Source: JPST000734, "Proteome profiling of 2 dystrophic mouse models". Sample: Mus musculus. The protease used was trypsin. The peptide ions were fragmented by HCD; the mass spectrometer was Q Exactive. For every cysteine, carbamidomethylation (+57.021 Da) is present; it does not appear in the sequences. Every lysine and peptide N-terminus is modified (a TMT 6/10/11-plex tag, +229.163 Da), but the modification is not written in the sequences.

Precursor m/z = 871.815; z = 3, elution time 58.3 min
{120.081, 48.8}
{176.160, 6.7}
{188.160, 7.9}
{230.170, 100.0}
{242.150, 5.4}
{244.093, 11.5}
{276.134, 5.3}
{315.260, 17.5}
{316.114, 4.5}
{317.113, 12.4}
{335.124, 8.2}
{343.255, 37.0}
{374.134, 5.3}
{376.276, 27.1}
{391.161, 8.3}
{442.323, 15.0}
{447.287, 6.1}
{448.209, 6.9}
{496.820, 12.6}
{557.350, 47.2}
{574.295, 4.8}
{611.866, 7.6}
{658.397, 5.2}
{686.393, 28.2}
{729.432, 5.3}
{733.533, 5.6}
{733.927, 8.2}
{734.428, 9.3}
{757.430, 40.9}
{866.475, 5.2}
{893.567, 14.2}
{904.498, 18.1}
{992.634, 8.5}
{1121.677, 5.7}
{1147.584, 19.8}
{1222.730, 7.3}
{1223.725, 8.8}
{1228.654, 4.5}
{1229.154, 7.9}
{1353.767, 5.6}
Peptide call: LVDEAFQDLMTEVCKK
Confidence: near certain
Other possibilities: -
PTMs: only the fixed ones
Bond coverage: 14 of 15
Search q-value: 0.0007
From protein: Myomesin-1 (Myom1, Q62234)
Protein's organism: Mus musculus
Residues the ladder does not order: Q7-D8
Peak labels: [(120.081, "Imm-F"), (230.170, "tag ion"), (244.093, "QD internal"), (276.134, "FQ internal"), (315.260, "a1"), (316.114, "DEA internal"), (343.255, "b1"), (376.276, "y1"), (391.161, "FQD internal"), (442.323, "b2"), (447.287, "y3^2"), (496.820, "y4^2"), (557.350, "b3"), (611.866, "y6^2"), (658.397, "a4"), (686.393, "b4"), (729.432, "a5"), (733.533, "y2"), (733.927, "y8^2"), (734.428, "y8^2+i"), (757.430, "b5"), (893.567, "y3"), (904.498, "b6"), (992.634, "y4"), (1121.677, "y5"), (1147.584, "b8"), (1222.730, "y6"), (1223.725, "y6+i"), (1353.767, "y7")]